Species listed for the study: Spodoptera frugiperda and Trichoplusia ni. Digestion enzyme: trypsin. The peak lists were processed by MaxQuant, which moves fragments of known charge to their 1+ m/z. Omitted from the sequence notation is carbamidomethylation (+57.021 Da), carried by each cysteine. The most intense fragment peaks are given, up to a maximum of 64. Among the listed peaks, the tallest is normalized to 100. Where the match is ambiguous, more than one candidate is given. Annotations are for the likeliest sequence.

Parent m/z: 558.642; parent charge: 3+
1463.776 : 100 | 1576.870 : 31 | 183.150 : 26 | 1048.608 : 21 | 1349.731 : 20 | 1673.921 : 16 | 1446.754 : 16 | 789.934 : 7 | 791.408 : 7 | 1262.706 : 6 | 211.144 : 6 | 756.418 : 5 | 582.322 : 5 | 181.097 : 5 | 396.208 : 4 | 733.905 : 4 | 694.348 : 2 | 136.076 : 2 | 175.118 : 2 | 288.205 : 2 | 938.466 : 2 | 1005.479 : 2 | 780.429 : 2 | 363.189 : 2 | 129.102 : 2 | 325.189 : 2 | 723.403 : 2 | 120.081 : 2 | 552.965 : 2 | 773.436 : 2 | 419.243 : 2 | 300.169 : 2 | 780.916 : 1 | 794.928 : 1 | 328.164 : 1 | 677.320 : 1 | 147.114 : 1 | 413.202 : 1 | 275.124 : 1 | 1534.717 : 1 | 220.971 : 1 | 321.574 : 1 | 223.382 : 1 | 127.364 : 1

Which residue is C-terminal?
Residue: arginine (R).

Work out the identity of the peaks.
175.12 y1 +R; 419.24 y3 +PF; 773.44 y6 +PTR; 1048.61 y8 +FK; 582.32 y9^2 +D; 1262.71 y10 +V; 1349.73 y11 +S; 1463.78 y12 +N; 1576.87 y13 +I; 211.14 b2 +PI; 325.19 b3 +N; 756.42 y6-NH3; 1446.75 y12-NH3; 780.43 y13-NH3^2; 183.15 a2; 552.97 prec-NH3^3; 1673.92 prec; 120.08 imm. F

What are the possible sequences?
PINSVDFKPTRPFR
Confidence: 99%

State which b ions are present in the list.
b2 and b3.

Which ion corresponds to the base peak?
The signal at m/z 1463.776 corresponds to y12, namely the last 12 residues (NSVDFKPTRPFR), charge 1+.